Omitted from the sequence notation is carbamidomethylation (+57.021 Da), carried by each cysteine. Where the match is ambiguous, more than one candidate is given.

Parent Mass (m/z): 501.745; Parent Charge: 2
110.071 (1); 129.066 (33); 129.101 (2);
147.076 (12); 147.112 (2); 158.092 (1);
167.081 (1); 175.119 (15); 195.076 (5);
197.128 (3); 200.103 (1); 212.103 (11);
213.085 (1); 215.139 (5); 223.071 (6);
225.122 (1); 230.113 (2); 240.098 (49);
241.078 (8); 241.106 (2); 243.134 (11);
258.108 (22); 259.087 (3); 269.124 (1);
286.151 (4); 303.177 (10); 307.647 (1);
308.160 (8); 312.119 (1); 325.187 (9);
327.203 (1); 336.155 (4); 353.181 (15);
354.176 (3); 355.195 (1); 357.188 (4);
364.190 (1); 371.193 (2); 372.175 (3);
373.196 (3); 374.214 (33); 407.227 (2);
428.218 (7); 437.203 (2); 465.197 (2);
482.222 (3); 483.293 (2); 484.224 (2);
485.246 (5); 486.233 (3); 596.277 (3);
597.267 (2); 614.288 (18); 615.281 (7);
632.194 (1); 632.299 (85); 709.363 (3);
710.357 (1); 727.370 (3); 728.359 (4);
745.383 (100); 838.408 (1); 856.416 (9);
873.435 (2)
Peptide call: EQLEEAQR
Est. probability: 99%
Modifications: none | Matched intensity: 74% | Bonds covered: 6 of 7 | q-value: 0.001 | Order not shown by the fragments: none
Labelled peaks:
110.071 (1) [unassigned]; 129.066 (33) [unassigned]; 129.101 (2) [unassigned];
147.076 (12) [unassigned]; 147.112 (2) [unassigned]; 158.092 (1) [y_1-17];
167.081 (1) [unassigned]; 175.119 (15) [y_1]; 195.076 (5) [unassigned];
197.128 (3) [unassigned]; 200.103 (1) [AQ internal]; 212.103 (11) [unassigned];
213.085 (1) [unassigned]; 215.139 (5) [LE-28 internal]; 223.071 (6) [unassigned];
225.122 (1) [LE-18 internal]; 230.113 (2) [a_2]; 240.098 (49) [b_2-18];
241.078 (8) [unassigned]; 241.106 (2) [unassigned]; 243.134 (11) [LE internal];
258.108 (22) [b_2]; 259.087 (3) [unassigned]; 269.124 (1) [unassigned];
286.151 (4) [y_2-17]; 303.177 (10) [y_2]; 307.647 (1) [y_5-18(2+)];
308.160 (8) [unassigned]; 312.119 (1) [unassigned]; 325.187 (9) [unassigned];
327.203 (1) [unassigned]; 336.155 (4) [unassigned]; 353.181 (15) [b_3-18];
354.176 (3) [unassigned]; 355.195 (1) [unassigned]; 357.188 (4) [y_3-17];
364.190 (1) [y_6-18(2+)]; 371.193 (2) [b_3]; 372.175 (3) [LEE internal];
373.196 (3) [y_6(2+)]; 374.214 (33) [y_3]; 407.227 (2) [unassigned];
428.218 (7) [y_7-18(2+)]; 437.203 (2) [unassigned]; 465.197 (2) [unassigned];
482.222 (3) [b_4-18]; 483.293 (2) [unassigned]; 484.224 (2) [unassigned];
485.246 (5) [y_4-18]; 486.233 (3) [y_4-17]; 596.277 (3) [unassigned];
597.267 (2) [unassigned]; 614.288 (18) [y_5-18]; 615.281 (7) [unassigned];
632.194 (1) [unassigned]; 632.299 (85) [y_5]; 709.363 (3) [unassigned];
710.357 (1) [unassigned]; 727.370 (3) [y_6-18]; 728.359 (4) [y_6-17];
745.383 (100) [y_6]; 838.408 (1) [unassigned]; 856.416 (9) [y_7-17];
873.435 (2) [y_7]

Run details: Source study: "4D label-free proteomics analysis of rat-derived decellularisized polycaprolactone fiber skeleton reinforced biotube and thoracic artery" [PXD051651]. Derived from Rattus norvegicus. Sample conditions: material: decellularized polycaprolactone fiber reinforced biotube. The protease used was trypsin. The instrument was Orbitrap Fusion, and the fragmentation method was HCD.